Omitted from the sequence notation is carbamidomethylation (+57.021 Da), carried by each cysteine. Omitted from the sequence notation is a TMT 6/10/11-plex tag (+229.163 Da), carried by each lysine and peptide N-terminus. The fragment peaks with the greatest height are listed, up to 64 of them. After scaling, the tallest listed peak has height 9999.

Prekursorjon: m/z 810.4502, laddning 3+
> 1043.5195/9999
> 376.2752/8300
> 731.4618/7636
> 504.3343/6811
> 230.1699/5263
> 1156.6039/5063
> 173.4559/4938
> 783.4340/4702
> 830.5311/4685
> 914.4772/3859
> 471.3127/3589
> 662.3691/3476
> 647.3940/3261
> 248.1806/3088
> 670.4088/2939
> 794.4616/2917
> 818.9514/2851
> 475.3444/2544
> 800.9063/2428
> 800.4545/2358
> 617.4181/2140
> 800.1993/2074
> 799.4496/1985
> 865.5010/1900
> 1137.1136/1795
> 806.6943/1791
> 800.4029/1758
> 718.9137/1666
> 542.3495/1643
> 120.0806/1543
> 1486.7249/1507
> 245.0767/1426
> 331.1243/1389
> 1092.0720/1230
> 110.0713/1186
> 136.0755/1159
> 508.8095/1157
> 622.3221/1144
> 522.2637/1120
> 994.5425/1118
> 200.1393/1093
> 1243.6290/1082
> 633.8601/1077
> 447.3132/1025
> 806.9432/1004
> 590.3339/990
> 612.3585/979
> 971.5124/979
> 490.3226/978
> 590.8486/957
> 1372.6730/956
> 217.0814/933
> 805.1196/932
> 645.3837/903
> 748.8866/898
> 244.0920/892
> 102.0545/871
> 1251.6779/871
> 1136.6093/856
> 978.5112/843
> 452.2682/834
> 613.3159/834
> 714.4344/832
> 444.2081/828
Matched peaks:
- immonium E, 102.0545
- int. SE, 217.0814
- tag ion, 230.1699
- int. EN, 244.0920
- int. ED, 245.0767
- int. SEN, 331.1243
- y1, 376.2752
- int. ISEN, 444.2081
- b2, 471.3127
- y2, 504.3343
- b3, 542.3495
- y3, 617.4181
- b4, 670.4088
- y4-17, 714.4344
- y4, 731.4618
- b5, 799.4496
- y12-18^2+, 806.9432
- y5, 830.5311
- b6, 914.4772
- b7, 1043.5195
- b8, 1156.6039
- b9, 1243.6290
- b10, 1372.6730
- b11, 1486.7249
Best candidate: LQAQEDEISENLVNIQK, 0.99
Modified residues: only the fixed ones | Molecular formula: C99[13C]8H179N25[15N]2O36 | Precursor mass error: +3.0 ppm | Bond coverage: 15 of 16 | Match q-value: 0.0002 | From protein: Coiled-coil domain-containing protein 159 (CCDC159, P0C7I6) | Residues: 163-179 | Taxon: Homo sapiens | Precursor neutral mass: 2428.329 Da | Order taken from the database: L1-Q2

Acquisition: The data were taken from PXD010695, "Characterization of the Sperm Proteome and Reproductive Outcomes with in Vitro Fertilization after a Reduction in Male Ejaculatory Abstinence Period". Source organism: Homo sapiens. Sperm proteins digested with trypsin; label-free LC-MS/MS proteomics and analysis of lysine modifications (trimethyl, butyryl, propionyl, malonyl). The sample: material: sperm from semen; clinical group: normal. Proteins were digested with trypsin. Instrument used: Orbitrap Fusion. Fragmentation used: HCD.